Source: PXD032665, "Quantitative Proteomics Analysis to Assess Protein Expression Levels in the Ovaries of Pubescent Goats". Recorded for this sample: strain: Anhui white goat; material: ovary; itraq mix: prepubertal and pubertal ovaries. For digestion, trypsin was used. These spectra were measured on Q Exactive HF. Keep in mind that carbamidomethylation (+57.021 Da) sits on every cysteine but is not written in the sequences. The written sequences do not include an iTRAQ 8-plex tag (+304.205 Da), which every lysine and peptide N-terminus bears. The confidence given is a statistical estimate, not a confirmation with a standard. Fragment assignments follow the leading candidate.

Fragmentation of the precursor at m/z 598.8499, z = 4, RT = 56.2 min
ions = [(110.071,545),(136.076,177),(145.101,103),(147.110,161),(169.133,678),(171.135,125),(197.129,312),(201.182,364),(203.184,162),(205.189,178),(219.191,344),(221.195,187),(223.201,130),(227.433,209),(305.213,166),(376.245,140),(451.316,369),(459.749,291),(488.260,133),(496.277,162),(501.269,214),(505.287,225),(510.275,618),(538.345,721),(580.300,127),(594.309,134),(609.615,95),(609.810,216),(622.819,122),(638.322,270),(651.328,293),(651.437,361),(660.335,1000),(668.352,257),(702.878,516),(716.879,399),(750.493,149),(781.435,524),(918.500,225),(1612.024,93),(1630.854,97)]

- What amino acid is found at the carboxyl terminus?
  K, lysine.

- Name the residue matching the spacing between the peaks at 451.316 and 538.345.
  It works out to 87.029, which fits serine (S) (residue mass 87.032).

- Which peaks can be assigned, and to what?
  {"451.316": "y1 +K", "538.345": "y2 +S", "651.437": "y3 +I", "750.493": "y4 +V", "376.245": "b1 +A", "505.287": "b2 +E", "668.352": "b3 +Y", "781.435": "b4 +L", "918.500": "b5 +H", "459.749": "b5^2+", "510.275": "b6^2+ +T", "660.335": "b9^2+ +WGG", "716.879": "b10^2+ +L", "501.269": "b6-H2O^2+", "594.309": "b7-H2O^2+", "622.819": "b8-H2O^2+", "651.328": "b9-H2O^2+", "169.133": "internal PV-CO", "197.129": "internal PV", "110.071": "immonium H", "136.076": "immonium Y", "305.213": "cleaved tag"}

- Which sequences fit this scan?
  AEYLHTWGGLLPVISK (confidence 0.99)

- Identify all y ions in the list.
  y1, y2, y3 and y4.

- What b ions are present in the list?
  b1, b2, b3, b4, b5, b6, b9 and b10.

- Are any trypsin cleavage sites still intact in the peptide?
  Missed cleavages: none.

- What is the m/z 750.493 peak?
  Peak m/z 750.493 -> y4: the last 4 residues (VISK), charge 1+.